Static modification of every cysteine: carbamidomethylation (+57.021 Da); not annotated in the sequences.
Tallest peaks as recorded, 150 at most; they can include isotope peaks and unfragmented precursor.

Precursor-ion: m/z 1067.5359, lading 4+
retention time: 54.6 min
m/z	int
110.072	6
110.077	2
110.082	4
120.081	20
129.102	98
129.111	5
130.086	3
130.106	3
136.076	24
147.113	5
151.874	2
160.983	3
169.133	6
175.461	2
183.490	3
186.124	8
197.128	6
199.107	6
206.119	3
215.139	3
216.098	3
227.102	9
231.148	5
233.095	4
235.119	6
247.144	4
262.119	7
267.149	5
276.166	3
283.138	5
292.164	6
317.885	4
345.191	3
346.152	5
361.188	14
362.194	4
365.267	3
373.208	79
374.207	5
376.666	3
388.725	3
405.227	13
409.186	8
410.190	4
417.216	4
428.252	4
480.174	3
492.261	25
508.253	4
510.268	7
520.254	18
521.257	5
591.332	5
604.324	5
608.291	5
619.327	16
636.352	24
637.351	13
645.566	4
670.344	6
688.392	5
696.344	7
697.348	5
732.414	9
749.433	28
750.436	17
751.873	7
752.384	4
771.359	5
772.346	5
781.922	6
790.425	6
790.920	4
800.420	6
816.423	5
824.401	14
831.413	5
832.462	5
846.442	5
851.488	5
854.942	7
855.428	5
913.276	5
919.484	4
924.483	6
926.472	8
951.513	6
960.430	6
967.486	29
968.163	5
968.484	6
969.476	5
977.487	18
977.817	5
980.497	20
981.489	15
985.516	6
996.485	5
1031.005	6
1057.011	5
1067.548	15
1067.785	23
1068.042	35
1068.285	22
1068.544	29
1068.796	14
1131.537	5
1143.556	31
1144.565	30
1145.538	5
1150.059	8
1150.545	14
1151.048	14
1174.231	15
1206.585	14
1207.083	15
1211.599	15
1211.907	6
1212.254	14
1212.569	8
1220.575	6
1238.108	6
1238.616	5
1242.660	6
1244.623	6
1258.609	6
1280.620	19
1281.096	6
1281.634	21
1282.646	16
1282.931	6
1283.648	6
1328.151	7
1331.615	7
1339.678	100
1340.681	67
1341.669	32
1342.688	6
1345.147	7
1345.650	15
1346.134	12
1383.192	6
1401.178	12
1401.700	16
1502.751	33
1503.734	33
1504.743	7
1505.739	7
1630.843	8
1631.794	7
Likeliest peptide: KFFNVLTTNTDGKIEFISTMEGYKYPVYGVQWHPEK, probability 99%
PTMs: none | Molecular formula: C200H292N46O56S | Theoretical neutral mass: 4266.1136 Da | Precursor error: +0.2 ppm | Intensity explained: 58% | Protein match: Gamma-glutamyl hydrolase (GGH, Q92820)
Fragment matches:
110.07 → immonium H
120.08 → immonium F
129.10 → y1-H2O
130.09 → y1-NH3
130.11 → y1-H2O iso1
136.08 → immonium Y
147.11 → y1
169.13 → internal-PV-CO
186.12 → internal-GK
197.13 → internal-PV
199.11 → internal-PE-CO
215.14 → internal-LT
216.10 → internal-TN
227.10 → internal-PE
233.10 → internal-TM
235.12 → internal-HP
262.12 → internal-FN
276.17 → b2
292.16 → internal-YK
361.19 → internal-FNV
362.19 → internal-FNV iso1
373.21 → y3
405.23 → b3-H2O
409.19 → internal-FFN
410.19 → internal-FFN iso1
417.22 → internal-PVYG
428.25 → internal-NVLT
492.26 → y4-H2O
508.25 → internal-FFNV
510.27 → y4
520.25 → b4-NH3
521.26 → b4-NH3 iso1
619.33 → b16+++
636.35 → b5
637.35 → b5 iso1
670.34 → y11++
696.34 → y5
697.35 → y5 iso1
732.41 → b6-NH3
749.43 → b6
750.44 → b6 iso1
751.87 → y12++
781.92 → b14-NH3++
790.43 → b14++
790.92 → b14++ iso1
824.40 → y6
832.46 → b7-H2O
846.44 → b15-NH3++
854.94 → b15++
919.48 → b16-H2O++
951.51 → b8
980.50 → y8
1143.56 → y9
1144.57 → y9 iso1
1150.06 → y19++
1206.59 → y20++
1207.08 → y20++ iso1
1281.63 → b11
1282.65 → b11 iso1
1283.65 → b11 iso2
1339.68 → y11
1340.68 → y11 iso1
1383.19 → b24++
1401.18 → y23++
1502.75 → y12
1630.84 → y13

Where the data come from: The specimen is from Homo sapiens. Protein digestion was performed with trypsin. The experiment used HCD for fragmentation.